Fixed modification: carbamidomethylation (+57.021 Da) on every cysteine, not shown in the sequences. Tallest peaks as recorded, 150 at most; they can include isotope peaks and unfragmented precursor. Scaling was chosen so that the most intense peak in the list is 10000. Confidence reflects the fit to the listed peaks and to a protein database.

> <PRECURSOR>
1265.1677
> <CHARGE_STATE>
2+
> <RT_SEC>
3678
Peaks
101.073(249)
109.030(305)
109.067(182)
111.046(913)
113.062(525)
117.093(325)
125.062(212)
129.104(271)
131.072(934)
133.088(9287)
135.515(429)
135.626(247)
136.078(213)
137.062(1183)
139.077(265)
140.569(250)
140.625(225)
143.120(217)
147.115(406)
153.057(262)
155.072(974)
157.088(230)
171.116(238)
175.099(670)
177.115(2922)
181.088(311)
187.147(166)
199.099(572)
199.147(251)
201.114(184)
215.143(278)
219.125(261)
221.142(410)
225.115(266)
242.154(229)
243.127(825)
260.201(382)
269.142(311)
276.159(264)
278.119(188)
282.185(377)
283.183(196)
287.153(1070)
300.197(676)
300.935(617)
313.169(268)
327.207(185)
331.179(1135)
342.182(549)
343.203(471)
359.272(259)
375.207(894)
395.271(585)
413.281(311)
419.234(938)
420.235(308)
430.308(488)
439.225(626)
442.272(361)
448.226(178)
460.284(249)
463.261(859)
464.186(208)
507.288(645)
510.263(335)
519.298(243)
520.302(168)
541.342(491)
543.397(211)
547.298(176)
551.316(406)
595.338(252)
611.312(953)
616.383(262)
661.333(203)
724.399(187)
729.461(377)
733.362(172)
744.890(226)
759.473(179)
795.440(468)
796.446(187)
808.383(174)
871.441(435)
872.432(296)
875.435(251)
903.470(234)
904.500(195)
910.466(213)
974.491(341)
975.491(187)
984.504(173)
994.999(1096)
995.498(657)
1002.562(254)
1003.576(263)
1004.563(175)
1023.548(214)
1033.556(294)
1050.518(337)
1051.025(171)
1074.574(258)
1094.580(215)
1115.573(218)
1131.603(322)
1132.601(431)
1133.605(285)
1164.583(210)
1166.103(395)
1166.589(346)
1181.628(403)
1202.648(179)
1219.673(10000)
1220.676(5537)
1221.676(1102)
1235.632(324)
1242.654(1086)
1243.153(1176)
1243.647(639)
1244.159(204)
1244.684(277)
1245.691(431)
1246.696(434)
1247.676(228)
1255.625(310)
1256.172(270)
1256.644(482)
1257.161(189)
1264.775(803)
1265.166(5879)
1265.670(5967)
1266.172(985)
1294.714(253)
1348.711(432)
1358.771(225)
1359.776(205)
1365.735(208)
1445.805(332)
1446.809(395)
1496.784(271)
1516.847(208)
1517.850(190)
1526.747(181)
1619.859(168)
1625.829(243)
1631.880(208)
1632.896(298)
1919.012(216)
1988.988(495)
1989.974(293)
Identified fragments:
  147.115 y(1)
  276.159 y(2)
  439.225 y(3)
  510.263 y(4)
  611.312 y(5)
  724.399 y(6)
  795.440 y(7)
  910.466 y(8)
  1023.548 y(9)
  1094.580 y(10)
  1181.628 y(11)
  1294.714 y(12)
  1365.735 y(13)
  1496.784 y(14)
  1625.829 y(15)
  1988.988 y(18)
  994.999 y(18)++
  1115.573 y(20)++
  1166.103 y(21)++
  199.147 b(2)
  300.197 b(3)
  413.281 b(4)
  541.342 b(5)
  904.500 b(8)
  1033.556 b(9)
  1164.583 b(10)
  1235.632 b(11)
  1348.711 b(12)
  1619.859 b(15)
  903.470 b(17)++
  1919.012 b(18)
  129.104 y(1)-H2O
  1050.518 y(19)-NH3++
  282.185 b(3)-H2O
  395.271 b(4)-H2O
  744.890 b(14)-H2O++
  1256.172 parent-H2O++
  1256.644 parent-NH3++
  1265.166 parent++
  101.073 immonium Q
  136.078 immonium Y
  796.446 y(7) M+1
  995.498 y(18)++ M+1
  1051.025 y(19)-NH3++ M+1
  1265.670 parent++ M+1
  1266.172 parent++ M+2
Call: VVTLQPEHEMALSALDAITAYEK
Assignment confidence: near certain
Alternatives: none in contention
Modifications: none | Formula: C112H181N27O37S | Calculated monoisotopic mass: 2528.2832 Da | Intensity explained: 30% | Observed mass: 2528.321 Da | Order not fixed by the main ion series: P6-H8

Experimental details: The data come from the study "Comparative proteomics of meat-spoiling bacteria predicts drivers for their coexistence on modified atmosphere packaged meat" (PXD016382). Sample conditions: material: bacterial cells; medium: meat simulation medium; time: exponential growth phase. The protease here was trypsin. Acquisition details: instrument Q Exactive HF-X, fragmentation HCD.